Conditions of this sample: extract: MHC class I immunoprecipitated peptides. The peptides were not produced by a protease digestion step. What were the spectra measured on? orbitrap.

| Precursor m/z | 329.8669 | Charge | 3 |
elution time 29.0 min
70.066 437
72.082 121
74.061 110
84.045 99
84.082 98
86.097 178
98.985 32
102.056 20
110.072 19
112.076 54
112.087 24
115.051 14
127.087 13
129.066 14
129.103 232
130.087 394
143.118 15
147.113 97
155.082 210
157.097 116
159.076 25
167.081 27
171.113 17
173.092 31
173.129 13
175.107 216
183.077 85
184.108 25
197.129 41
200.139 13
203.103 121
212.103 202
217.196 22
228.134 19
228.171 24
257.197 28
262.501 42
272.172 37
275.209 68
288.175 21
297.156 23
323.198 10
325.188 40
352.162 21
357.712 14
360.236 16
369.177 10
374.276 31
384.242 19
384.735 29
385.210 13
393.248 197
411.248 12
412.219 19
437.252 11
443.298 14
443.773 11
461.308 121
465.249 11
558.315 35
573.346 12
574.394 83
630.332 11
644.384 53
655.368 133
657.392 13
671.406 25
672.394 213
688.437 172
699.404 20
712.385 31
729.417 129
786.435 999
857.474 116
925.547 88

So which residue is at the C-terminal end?
It is lysine (K).

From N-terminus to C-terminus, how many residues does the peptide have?
It has 9 residues.

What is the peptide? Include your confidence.
TTPNISVKK
Probability correct: 99%
Lower-ranked matches: none close

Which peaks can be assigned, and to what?
70.066 immonium P
72.082 immonium V
74.061 y1^2
84.082 immonium K-NH3
86.097 immonium L/I
129.103 y1-H2O
130.087 y1-NH3
147.113 y1
175.107 a2
203.103 b2
257.197 y2-H2O
262.501 y7^3
275.209 y2
325.188 int(PNI)
374.276 y3
384.242 y7-H2O^2
384.735 y7-NH3^2
393.248 y7^2
412.219 int(PNIS)
443.298 y4-H2O
443.773 y8^2
461.308 y4
574.394 y5
671.406 y6-NH3
688.437 y6